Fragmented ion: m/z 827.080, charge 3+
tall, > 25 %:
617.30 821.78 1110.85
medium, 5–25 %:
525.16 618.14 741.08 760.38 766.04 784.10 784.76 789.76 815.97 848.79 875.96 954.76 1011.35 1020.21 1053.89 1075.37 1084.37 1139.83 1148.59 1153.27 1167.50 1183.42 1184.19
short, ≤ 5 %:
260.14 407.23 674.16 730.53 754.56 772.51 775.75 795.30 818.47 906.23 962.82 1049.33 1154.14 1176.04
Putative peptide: IAQENIDESGRQRHDLENNLK - confident, 99%
Modified residues: none
Formula: C101H167N35O38
Monoisotopic mass: 2478.2211 Da
Explained intensity: 56%
Cleavages seen: 12 of 20
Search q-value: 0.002
From protein: Myosin-4 (unc-54, P02566)
Location: 1070-1090
Measured neutral mass: 2478.218 Da
Annotation: 617.30 (y5), 1110.85 (b19++), 1084.37 (y18++), 766.04 (y19+++), 789.76 (y20+++), 1167.50 (b20++), 848.79 (y14++), 1053.89 (b18++), 1075.37 (y18-H2O++ or y18-NH3++), 784.10 (y13++), 1183.42 (y20++), 618.14 (y5 isotope), 962.82 (y16++), 906.23 (y15++), 260.14 (y2), 730.53 (y6)

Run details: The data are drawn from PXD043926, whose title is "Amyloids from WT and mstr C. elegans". The sample originates from Caenorhabditis elegans. Conditions of this sample: strain: N2; genotype: wild type; material: whole worms; time: young adult; extract: amyloid enrichment (water-recovered, NaCl-precipitated insoluble fraction). The peptides come from proteins digested with trypsin. These are HCD spectra acquired on Orbitrap Fusion Lumos. Fragment m/z values are accurate only to about 0.5.